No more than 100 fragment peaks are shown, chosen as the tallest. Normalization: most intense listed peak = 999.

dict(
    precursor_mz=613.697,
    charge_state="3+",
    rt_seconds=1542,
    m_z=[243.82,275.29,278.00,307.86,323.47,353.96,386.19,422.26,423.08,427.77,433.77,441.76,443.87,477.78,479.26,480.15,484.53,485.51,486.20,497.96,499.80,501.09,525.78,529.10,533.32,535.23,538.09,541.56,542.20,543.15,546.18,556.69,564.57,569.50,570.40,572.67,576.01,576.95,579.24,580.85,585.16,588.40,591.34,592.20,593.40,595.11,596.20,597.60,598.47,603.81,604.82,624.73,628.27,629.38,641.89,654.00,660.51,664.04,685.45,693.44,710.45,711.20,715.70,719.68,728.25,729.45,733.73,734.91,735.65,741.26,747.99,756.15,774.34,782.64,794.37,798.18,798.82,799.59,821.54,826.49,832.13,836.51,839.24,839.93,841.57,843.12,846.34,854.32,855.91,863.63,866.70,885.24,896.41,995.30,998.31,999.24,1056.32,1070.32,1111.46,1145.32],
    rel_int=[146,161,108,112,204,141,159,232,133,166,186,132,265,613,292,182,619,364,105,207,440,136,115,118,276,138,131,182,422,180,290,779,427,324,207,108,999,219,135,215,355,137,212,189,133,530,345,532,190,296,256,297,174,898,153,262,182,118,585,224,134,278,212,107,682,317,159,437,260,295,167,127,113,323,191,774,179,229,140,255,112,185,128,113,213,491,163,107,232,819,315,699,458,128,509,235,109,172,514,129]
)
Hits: {"IGAEVKDGDILVGKVTPK": 0.99}
Mods: none; Elemental formula: C82H143N21O26; Monoisotopic mass: 1838.0513 Da; Matched intensity: 34%; Stretches of unproven order: G2-A3, K6-G8, G13-V15, P17-K18
Annotated peaks: y(9)++ 477.78; b(10)++ 499.80; y(10)++ 535.23; b(11)++ 556.69; y(17)+++ 576.01; y(6) 629.38; y(13)++ 685.45; y(7) 728.25; y(14)++ 734.91; b(15)++ 747.99; b(16)++ 798.18; y(15)++ 799.59; y(17)++ 863.63; b(9) 885.24; b(10) 998.31; b(10) isotope 999.24; b(11) 1111.46

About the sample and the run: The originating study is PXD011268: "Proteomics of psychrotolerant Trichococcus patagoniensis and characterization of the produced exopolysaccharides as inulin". Species: Trichococcus patagoniensis. Recorded for this sample: strain: DSM 18806T; material: cells; treatment: growth at 0 °C; extract: French press lysate, in-gel tryptic digest; fraction: gel slice b. Peptides were produced with trypsin as the protease. The spectra come from LTQ Orbitrap, and fragmentation was by CID. Low-resolution MS/MS; allow 0.5 m/z on fragment masses.